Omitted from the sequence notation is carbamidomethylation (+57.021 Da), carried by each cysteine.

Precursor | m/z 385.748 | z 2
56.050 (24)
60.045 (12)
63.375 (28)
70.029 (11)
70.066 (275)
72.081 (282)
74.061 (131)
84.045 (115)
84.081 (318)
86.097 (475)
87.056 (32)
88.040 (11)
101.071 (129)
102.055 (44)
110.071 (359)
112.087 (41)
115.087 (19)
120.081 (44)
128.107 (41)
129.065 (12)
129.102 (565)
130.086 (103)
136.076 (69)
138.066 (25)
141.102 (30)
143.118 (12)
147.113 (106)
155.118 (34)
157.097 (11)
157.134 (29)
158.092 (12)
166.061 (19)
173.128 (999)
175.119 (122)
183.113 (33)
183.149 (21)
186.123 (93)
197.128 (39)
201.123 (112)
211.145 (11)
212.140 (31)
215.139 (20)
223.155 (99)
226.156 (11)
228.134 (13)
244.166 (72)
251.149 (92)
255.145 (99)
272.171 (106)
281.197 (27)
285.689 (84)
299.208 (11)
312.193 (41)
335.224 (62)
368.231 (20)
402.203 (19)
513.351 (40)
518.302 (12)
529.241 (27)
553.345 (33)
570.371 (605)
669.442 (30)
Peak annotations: 70.066 [P immonium], 72.081 [V immonium], 74.061 [a1], 84.081 [K-NH3 immonium], 86.097 [L/I immonium], 112.087 [R-NH3 immonium], 129.102 [internal-VG-CO], 157.097 [internal-VG], 158.092 [y1-NH3], 173.128 [a2], 175.119 [y1], 183.113 [b2-H2O], 183.149 [internal-LP-CO], 186.123 [internal-GK], 201.123 [b2], 211.145 [internal-LP], 255.145 [y2-NH3], 272.171 [y2], 285.689 [y5++], 299.208 [internal-GKL], 335.224 [y6++], 368.231 [b4-H2O], 513.351 [y4], 553.345 [y5-NH3], 570.371 [y5], 669.442 [y6]
Interpretation: TVGKLPR (high)
Formula: C34H63N11O9
Calculated monoisotopic mass: 769.4810 Da
Intensity explained: 72%
Bonds covered: 5 of 6
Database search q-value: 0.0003
From protein: Histone deacetylase 5 (HDAC5, Q9UQL6)
Location: 483-489
Order not fixed by the main ion series: K4-L5

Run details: Sample origin: Homo sapiens. The proteins had been digested by trypsin. Note that the data were acquired on Q Exactive with HCD fragmentation.